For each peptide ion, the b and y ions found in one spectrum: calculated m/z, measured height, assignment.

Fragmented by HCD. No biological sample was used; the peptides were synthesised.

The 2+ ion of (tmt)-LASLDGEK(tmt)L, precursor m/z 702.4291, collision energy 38
343.254[82.0] [b1]
414.291[48.0] [b2]
489.360[41.0] [y2]
501.323[38.0] [b3]
614.407[16.0] [b4]
618.402[7.0] [y3]
636.882[24.0] [b8(2+)]
675.424[100.0] [y4]
729.434[82.0] [b5]
786.456[7.0] [b6]
790.451[27.0] [y5]
903.535[12.0] [y6]
915.498[19.0] [b7]
990.567[21.0] [y7]
1061.604[33.0] [y8]

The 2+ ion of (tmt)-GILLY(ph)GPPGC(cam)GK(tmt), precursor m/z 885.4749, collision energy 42
287.192[71.0] [b1]
376.276[51.0] [y1]
400.276[99.0] [b2]
433.297[30.0] [y2]
513.360[100.0] [b3]
593.328[14.0] [y3]
626.444[49.0] [b4]
650.349[11.0] [y4]
747.402[40.0] [y5]
844.455[40.0] [y6]
869.474[15.0] [b5]
901.476[35.0] [y7]
926.495[12.0] [b6]
1144.506[5.0] [y8]
1177.622[6.0] [b9]

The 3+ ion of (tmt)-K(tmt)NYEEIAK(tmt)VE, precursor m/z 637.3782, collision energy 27
148.060[8.2] [y1]
294.218[32.8] [b1(2+)]
351.239[14.8] [b2(2+)]
432.771[23.0] [b3(2+)]
497.292[65.6] [b4(2+)]
561.813[100.0] [b5(2+)]
587.428[18.0] [b1]
604.387[32.8] [y3]
618.355[80.3] [b6(2+)]
653.874[47.6] [b7(2+)]
675.424[50.8] [y4]
788.508[24.6] [y5]
917.551[19.7] [y6]
1046.593[11.5] [y7]
1122.620[6.6] [b5]